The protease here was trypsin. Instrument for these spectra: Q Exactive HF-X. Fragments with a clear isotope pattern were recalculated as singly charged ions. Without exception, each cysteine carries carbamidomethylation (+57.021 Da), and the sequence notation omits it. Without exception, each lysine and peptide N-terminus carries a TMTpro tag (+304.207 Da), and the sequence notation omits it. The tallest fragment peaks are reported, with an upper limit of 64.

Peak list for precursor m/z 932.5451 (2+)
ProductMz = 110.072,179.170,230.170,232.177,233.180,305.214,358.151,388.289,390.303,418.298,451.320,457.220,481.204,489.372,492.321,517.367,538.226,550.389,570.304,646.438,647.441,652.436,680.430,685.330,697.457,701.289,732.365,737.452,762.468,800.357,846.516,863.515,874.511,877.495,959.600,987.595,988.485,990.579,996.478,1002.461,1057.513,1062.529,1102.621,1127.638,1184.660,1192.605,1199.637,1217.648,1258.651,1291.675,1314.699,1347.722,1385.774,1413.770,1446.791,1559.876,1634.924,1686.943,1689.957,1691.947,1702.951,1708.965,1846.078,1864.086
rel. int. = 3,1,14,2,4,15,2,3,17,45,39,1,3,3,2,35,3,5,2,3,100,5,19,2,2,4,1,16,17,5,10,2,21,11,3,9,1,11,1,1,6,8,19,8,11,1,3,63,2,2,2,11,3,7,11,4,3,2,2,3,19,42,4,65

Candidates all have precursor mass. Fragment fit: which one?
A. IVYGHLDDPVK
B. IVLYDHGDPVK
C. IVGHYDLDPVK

Option A. b and y ions that find a matching peak: 20 for A, 12 for B and 14 for C.

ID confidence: 99%
Peak assignments: 451.32 = y1 | 550.39 = y2 | 647.44 = y3 | 762.47 = y4 | 877.50 = y5 | 990.58 = y6 | 1127.64 = y7 | 1184.66 = y8 | 1347.72 = y9 | 1446.79 = y10 | 418.30 = b1 | 517.37 = b2 | 680.43 = b3 | 737.45 = b4 | 874.51 = b5 | 987.60 = b6 | 1102.62 = b7 | 1217.65 = b8 | 1314.70 = b9 | 1413.77 = b10 | 1199.64 = b8-H2O | 390.30 = a1 | 489.37 = a2 | 652.44 = a3 | 846.52 = a5 | 959.60 = a6 | 1385.77 = a10 | 1864.09 = precursor | 358.15 = YGH internal | 457.22 = VYGH internal | 481.20 = HLDD internal | 110.07 = imm(H) | 305.21 = whole tag